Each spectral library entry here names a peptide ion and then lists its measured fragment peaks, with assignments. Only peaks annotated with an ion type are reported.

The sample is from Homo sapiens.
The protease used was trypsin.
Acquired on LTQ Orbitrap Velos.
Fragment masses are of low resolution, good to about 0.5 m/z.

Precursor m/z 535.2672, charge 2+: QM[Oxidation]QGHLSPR
271.99 7 y2
359.16 19 y3
404.18 11 b3
448.09 7 b8++
526.29 100 prec-H2O++
711.16 33 b6
712.07 7 b6 M+1
941.32 16 y8
Posterior probability: 98%